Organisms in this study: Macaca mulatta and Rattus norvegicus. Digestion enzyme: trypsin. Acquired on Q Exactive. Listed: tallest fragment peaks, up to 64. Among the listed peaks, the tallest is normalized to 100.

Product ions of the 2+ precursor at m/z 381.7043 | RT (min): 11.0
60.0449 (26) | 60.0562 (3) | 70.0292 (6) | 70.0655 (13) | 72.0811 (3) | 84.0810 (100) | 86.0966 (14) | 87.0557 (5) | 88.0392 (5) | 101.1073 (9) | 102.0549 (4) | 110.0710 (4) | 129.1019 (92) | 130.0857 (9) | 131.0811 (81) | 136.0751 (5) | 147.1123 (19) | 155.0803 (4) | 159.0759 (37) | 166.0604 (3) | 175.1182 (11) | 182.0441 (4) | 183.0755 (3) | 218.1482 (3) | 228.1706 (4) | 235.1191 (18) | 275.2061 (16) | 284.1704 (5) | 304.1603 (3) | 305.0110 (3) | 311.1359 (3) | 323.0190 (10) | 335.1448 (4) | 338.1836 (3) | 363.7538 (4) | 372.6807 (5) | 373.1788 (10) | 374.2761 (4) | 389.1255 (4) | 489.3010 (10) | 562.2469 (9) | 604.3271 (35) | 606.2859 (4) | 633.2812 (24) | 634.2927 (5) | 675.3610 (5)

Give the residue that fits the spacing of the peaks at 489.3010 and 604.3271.
The spacing of 115.0261 matches aspartate (D), whose residue mass is 115.0269.

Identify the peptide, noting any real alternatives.
SADDVKK, probability 0.99

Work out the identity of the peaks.
147.1123  y1
275.2061  y2
374.2761  y3
489.3010  y4
604.3271  y5
675.3610  y6
338.1836  y6(2+)
159.0759  b2
389.1255  b4
129.1019  y1-H2O
130.0857  y1-NH3
60.0449  a1
131.0811  a2
72.0811  Imm-V
84.0810  Imm-K-NH3
88.0392  Imm-D
101.1073  Imm-K

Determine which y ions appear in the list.
y1, y2, y3, y4, y5 and y6.

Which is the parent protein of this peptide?
Parvalbumin alpha (Pvalb, P02625, Rattus norvegicus), residues 40 to 46 (not unique: other genes encoding it, 2).

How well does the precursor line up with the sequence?
Since the calculated m/z is 381.7032, the error works out to +2.8 ppm.